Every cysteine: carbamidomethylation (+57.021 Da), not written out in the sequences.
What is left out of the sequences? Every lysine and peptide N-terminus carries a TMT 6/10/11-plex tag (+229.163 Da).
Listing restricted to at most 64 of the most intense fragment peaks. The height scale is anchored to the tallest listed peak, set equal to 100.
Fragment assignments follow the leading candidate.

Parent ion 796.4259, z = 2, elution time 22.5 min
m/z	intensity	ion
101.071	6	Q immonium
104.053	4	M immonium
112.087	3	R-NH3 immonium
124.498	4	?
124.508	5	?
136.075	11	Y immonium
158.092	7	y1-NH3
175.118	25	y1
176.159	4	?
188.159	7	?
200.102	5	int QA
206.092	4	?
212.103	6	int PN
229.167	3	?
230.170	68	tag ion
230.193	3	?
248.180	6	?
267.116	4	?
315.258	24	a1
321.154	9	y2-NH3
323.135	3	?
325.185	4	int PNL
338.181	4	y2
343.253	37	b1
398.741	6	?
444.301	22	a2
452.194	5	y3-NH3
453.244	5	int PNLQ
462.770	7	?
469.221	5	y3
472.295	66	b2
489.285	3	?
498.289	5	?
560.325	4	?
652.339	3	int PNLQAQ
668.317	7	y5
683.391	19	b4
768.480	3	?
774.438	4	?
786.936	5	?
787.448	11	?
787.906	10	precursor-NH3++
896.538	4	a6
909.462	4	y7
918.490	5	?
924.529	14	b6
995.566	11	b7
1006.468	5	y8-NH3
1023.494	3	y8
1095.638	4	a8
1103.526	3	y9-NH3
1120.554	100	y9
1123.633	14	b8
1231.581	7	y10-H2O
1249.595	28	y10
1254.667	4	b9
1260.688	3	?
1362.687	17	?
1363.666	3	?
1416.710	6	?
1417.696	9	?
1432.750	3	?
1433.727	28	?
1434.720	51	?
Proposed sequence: LEPNLQAQMYR (confidence 0.99)
PTMs: only the fixed ones | Molecular formula: C67[13C]4H115N18[15N]O20S | Theoretical neutral mass: 1590.8391 Da | Intensity explained: 72% | Bond coverage: 9 of 10 | Stretches of unproven order: L5-Q6

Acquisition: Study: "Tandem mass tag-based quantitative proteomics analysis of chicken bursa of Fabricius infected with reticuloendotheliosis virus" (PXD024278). The biological material was derived from Gallus gallus. Conditions of this sample: strain: specific-pathogen-free chicken; material: bursa of Fabricius; fraction: 5. Cleaved with trypsin. Data were collected with HCD fragmentation on Q Exactive Plus.